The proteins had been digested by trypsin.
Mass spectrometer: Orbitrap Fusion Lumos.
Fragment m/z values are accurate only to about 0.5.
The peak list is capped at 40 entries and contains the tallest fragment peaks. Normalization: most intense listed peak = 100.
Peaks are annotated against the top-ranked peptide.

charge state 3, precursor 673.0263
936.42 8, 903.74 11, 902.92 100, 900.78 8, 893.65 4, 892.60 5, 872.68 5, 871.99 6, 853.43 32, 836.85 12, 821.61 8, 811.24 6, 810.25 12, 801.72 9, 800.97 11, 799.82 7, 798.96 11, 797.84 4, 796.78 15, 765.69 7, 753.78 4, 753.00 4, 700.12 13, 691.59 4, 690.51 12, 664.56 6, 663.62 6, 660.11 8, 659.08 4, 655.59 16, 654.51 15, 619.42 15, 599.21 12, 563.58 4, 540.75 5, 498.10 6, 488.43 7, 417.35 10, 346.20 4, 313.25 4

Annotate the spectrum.
* 417.35 = y5
* 488.43 = y6
* 619.42 = y7
* 690.51 = y8
* 821.61 = y9
* 892.60 = y10
* 753.00 = y16++
* 796.78 = y17++
* 853.43 = y18++
* 902.92 = y19++
* 313.25 = b3
* 498.10 = b10++
* 563.58 = b11++
* 599.21 = b12++
* 700.12 = b14++
* 765.69 = b15++
* 800.97 = b16++
* 836.85 = b17++
* 871.99 = b18++
* 900.78 = b19++
* 936.42 = b20++
* 655.59 = b13-H2O++
* 691.59 = y8 isotope

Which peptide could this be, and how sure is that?
1) NVVLSPLSIAMAMAMAAAGAK 0.99

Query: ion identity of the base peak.
You are looking at y19++ at m/z 902.92, which corresponds to the last 19 residues (VLSPLSIAMAMAMAAAGAK), charge 2+.

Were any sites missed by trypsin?
No, none.

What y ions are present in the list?
y5, y6, y7, y8, y9, y10, y16, y17, y18 and y19.

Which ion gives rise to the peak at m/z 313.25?
What appears at m/z 313.25 is b3, namely the first 3 residues (NVV), charge 1+.